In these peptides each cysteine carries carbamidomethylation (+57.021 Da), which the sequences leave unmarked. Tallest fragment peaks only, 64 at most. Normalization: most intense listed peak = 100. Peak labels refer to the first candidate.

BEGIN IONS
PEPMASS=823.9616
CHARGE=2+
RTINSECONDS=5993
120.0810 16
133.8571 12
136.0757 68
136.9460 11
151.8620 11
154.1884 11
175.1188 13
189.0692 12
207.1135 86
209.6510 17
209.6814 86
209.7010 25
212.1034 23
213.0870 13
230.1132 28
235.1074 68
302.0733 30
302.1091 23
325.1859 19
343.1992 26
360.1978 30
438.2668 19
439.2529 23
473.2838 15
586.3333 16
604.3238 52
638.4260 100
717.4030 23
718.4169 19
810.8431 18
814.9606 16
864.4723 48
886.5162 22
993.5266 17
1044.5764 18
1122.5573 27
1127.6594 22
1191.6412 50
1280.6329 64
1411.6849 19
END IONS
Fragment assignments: y6 at 638.4260; y8 at 886.5162; y10 at 1044.5764; y11 at 1191.6412; b2 at 230.1132; b3 at 343.1992; b2-H2O at 212.1034; b2-NH3 at 213.0870; b3-H2O at 325.1859; b4-H2O at 438.2668; b4-NH3 at 439.2529; b5-NH3 at 586.3333; precursor-H2O^2 at 814.9606; imm. F at 120.0810
Best hit: QTLLFSATM(+15.99)PPAILK [fairly confident]
Mass error: -1.6 ppm | Matched intensity: 32% | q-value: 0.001
Likely co-fragmented peptide: AYMGTEEFLMLANR, charge 2, m/z 823.39; its peaks: y1 at 175.1188; b2 at 235.1074; y3 at 360.1978; y4 at 473.2838; y5 at 604.3238; y7 at 864.4723; y8 at 993.5266; y9 at 1122.5573; y11 at 1280.6329

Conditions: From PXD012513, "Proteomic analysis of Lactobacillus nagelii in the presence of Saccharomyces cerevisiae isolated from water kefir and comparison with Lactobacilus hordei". The sample: organism: Liquorilactobacillus hordei; strain: TMW 1.1822; material: whole culture cells; treatment: none (single culture); time: 10 hour; medium: water kefir medium. Enzymatic digestion was performed using trypsin. Which instrument and fragmentation? Q Exactive HF and HCD.